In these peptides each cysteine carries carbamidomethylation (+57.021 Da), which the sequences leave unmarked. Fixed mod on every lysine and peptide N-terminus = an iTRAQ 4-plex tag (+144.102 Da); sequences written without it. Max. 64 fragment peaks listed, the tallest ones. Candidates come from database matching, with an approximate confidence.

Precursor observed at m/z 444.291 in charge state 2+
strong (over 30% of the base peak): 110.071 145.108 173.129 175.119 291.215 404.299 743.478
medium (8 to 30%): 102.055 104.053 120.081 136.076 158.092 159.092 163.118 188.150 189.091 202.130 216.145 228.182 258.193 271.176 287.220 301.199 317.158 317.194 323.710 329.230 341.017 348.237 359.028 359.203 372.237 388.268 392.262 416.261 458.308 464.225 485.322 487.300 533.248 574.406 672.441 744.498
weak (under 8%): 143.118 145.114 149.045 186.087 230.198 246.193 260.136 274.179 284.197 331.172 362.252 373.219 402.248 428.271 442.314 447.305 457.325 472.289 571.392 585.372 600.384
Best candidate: ATIGLIR [fairly confident] or AITGILR [doubtful]
The evidence is split between these peptides.
Modifications: only the fixed ones; Formula: C37[13C]3H74N11[15N]O10; Calculated monoisotopic mass: 886.5722 Da; Matched intensity: 23%; Backbone bonds with an ion: 6 of 6; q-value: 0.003; Precursor neutral mass: 886.567 Da; Order taken from the database: none
Fragment ions for the leading candidate:
145.108 whole tag
158.092 y1-NH3
175.119 y1
188.150 a1
216.145 b1
271.176 y2-NH3
317.194 b2
458.308 y4
487.300 b4
571.392 y5
600.384 b5
672.441 y6

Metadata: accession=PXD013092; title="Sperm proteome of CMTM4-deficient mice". This sample is of Mus musculus origin. Experimental condition: material: sperm; itraq mix: Cmtm4 knockout and wild type. The enzyme used for digestion was trypsin. Instrument = Q Exactive.